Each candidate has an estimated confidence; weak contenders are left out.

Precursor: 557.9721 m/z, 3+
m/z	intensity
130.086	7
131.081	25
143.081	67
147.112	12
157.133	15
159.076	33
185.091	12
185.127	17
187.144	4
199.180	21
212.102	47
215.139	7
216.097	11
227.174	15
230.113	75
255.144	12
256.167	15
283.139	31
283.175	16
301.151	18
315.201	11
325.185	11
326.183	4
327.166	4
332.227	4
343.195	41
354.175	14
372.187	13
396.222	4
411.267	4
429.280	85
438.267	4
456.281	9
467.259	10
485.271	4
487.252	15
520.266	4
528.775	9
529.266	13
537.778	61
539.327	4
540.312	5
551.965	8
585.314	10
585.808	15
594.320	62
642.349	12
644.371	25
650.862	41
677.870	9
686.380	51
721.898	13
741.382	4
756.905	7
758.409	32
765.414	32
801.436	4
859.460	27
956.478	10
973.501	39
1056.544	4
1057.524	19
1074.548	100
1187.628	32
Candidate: AASAALITNTNSQPK[Carbamidomethyl]K
Match confidence: fairly high
Also possible: none close
Modified residues: carbamidomethylation on K15 | Molecular formula: C70H122N22O25 | Precursor mass error: -0.4 ppm | Intensity explained: 95% | Bond coverage: 13 of 15 | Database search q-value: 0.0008 | Neutral mass: 1670.894 Da
Interpreted peaks:
- 130.086: y1-NH3
- 131.081: AS-CO internal
- 143.081: b2
- 147.112: y1
- 157.133: AL-CO internal
- 159.076: AS internal
- 185.127: AL internal
- 187.144: IT-CO internal
- 199.180: LI-CO internal
- 212.102: b3-H2O
- 215.139: IT internal
- 216.097: TN internal
- 227.174: LI internal
- 230.113: b3
- 256.167: AAL internal
- 283.139: b4-H2O
- 283.175: PK[Carbamidomethyl] internal
- 301.151: b4
- 315.201: y2-NH3
- 332.227: y2
- 343.195: SAAL internal
- 354.175: b5-H2O
- 372.187: b5
- 411.267: y3-H2O
- 429.280: y3
- 467.259: b6-H2O
- 485.271: b6
- 487.252: y8++
- 528.775: y9-H2O++
- 529.266: y9-NH3++
- 537.778: y9++
- 539.327: y4-H2O
- 540.312: y4-NH3
- 551.965: precursor-H2O+++
- 585.314: y10-H2O++
- 585.808: y10-NH3++
- 594.320: y10++
- 642.349: y11-NH3++
- 644.371: y5
- 650.862: y11++
- 677.870: y12-NH3++
- 686.380: y12++
- 721.898: y13++
- 741.382: y6-NH3
- 756.905: y14-NH3++
- 758.409: y6
- 765.414: y14++
- 859.460: y7
- 956.478: y8-NH3
- 973.501: y8
- 1056.544: y9-H2O
- 1057.524: y9-NH3
- 1074.548: y9
- 1187.628: y10

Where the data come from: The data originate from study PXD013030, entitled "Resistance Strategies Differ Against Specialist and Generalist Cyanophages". Sample conditions: organism: Synechococcus; treatment: cyanophage infection. The protease used was trypsin. Note that the data were acquired on Q Exactive with HCD fragmentation.